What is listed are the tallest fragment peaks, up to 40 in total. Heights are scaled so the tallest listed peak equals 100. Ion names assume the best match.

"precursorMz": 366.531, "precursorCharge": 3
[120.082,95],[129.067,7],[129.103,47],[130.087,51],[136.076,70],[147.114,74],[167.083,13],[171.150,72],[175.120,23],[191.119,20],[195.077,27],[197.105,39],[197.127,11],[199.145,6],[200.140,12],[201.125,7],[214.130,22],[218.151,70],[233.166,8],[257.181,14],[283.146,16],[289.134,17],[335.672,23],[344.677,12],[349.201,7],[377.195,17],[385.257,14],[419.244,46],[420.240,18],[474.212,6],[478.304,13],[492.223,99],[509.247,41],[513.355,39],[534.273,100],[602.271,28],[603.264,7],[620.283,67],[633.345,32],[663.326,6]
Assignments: 147.11 (y1) | 218.15 (y2) | 478.30 (y4) | 214.13 (b2) | 377.20 (b3) | 492.22 (b4) | 620.28 (b5) | 129.10 (y1-18) | 130.09 (y1-17) | 200.14 (y2-18) | 201.13 (y2-17) | 197.11 (b2-17) | 474.21 (b4-18) | 602.27 (b5-18) | 349.20 (a3) | 120.08 (Imm-F) | 136.08 (Imm-Y)
Best match: GRYDQIFAK [0.99]
Mods: none
Molecular formula: C50H76N14O14
Calculated monoisotopic mass: 1096.5665 Da
Share of listed intensity explained: 56%
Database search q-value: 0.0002
Protein: Malate synthase (MLS, Q9LZC3)
Location: 25-33
Measured neutral mass: 1096.571 Da
Residues whose order the peaks leave open: G1-R2, I6-F7

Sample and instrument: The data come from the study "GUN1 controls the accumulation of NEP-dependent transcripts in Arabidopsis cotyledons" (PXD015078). Source organism: Arabidopsis thaliana. Recorded for this sample: strain: Col-0; genotype: wild type; material: seedlings (cotyledons); treatment: lincomycin; time: 6 days after sowing; extract: soluble protein fraction. The digestion used trypsin. MS/MS acquired on Q Exactive.